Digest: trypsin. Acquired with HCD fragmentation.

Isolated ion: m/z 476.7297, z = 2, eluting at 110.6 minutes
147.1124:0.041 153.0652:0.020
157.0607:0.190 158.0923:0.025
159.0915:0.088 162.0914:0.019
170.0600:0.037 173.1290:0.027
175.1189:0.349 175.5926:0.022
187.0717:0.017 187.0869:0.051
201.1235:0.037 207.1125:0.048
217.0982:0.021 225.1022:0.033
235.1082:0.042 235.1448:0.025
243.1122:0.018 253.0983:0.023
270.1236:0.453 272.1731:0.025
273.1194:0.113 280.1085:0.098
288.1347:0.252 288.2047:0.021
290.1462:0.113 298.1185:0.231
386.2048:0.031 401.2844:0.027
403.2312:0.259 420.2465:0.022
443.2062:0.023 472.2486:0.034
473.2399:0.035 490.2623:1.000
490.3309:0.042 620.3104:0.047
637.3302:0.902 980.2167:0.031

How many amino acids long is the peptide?
The peptide is 7 residues long.

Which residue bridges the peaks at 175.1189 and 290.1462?
Observed 115.0273, residue mass 115.0269, matched to aspartate (D).

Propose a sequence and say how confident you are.
EWFSLDR
Estimated probability: 0.99

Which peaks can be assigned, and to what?
y1-NH3 158.0923 | W immonium 159.0915 | int SL-CO 173.1290 | y1 175.1189 | int SL 201.1235 | int FS-CO 207.1125 | int FS-H2O 217.0982 | int FS 235.1082 | y2-NH3 273.1194 | a2 288.1347 | y2 290.1462 | b2-H2O 298.1185 | y3-NH3 386.2048 | y3 403.2312 | y4-H2O 472.2486 | y4-NH3 473.2399 | y4 490.2623 | y5-NH3 620.3104 | y5 637.3302

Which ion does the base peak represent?
Identity of m/z 490.2623: y4 - the last 4 residues (SLDR), charge 1+.

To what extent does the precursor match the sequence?
From the calculated m/z, 476.7298, an error of -0.2 ppm follows.

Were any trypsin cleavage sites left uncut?
None.

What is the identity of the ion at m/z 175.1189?
What appears at m/z 175.1189 is y1, namely the last residue (R), charge 1+.